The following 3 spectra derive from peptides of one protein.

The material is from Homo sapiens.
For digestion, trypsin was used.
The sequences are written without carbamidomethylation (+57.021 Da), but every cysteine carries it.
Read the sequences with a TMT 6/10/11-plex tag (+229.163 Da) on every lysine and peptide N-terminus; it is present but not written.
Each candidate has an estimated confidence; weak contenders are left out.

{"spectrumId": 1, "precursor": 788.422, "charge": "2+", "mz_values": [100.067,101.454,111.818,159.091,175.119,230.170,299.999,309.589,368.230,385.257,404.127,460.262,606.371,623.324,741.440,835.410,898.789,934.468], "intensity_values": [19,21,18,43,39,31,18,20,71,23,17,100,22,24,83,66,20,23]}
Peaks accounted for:
y1 +R 175.119
y3 +PL 385.257
y6 +VAW 741.440
b2 +TE 460.262
b3 +Y 623.324
b5 +PD 835.410
b6 +V 934.468
y3-NH3 368.230
imm. W 159.091
intact tag 230.170
Proposed peptides: {"TEYPDVAWPLR": 0.99}

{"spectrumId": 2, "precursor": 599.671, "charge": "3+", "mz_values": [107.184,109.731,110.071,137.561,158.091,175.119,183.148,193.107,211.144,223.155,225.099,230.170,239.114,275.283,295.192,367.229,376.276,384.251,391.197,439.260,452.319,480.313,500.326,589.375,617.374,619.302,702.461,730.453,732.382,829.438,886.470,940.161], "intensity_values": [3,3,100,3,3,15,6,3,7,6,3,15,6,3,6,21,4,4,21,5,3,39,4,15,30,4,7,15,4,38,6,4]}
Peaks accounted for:
y1 +R 175.119
y3 +SE 391.197
y5 +LD 619.302
y6 +L 732.382
y7 +P 829.438
b1 +H 367.229
b2 +L 480.313
b3 +H 617.374
b4 +I 730.453
y1-NH3 158.091
a2 452.319
a3 589.375
a4 702.461
internal PL-CO 183.148
internal PL 211.144
internal HT 239.114
imm. H 110.071
intact tag 230.170
Proposed peptides: {"HLHIHTPLLDSER": 0.99}

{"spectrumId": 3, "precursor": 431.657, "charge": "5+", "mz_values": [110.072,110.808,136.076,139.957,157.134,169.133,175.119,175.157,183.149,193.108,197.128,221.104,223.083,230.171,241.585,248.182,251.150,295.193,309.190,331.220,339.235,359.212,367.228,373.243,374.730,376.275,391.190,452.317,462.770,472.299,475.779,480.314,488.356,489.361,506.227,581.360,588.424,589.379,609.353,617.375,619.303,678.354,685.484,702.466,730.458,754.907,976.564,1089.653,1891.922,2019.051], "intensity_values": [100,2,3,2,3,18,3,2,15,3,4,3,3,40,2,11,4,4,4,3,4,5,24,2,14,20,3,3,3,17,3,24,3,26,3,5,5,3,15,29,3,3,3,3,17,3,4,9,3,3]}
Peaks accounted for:
y1 +K 376.275
y4²⁺ +SER 374.730
y6 +LD 976.564
y7 +L 1089.653
b1 +H 367.228
b2 +L 480.314
b3 +H 617.375
b3²⁺ 309.190
b4 +I 730.458
b6-H2O²⁺ 475.779
a1 339.235
a2 452.317
a3 589.379
a4 702.466
internal LH 251.150
imm. H 110.072
intact tag 230.171
Proposed peptides: {"HLHIHTPLLDSERK": 0.99}

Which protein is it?
Receptor-interacting serine/threonine-protein kinase 2 (RIPK2, O43353).

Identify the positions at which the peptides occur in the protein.
HLHIHTPLLDSER (48-60), HLHIHTPLLDSERK (48-61), TEYPDVAWPLR (111-121).

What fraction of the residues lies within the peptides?
25 of 540 amino acid residues (5%).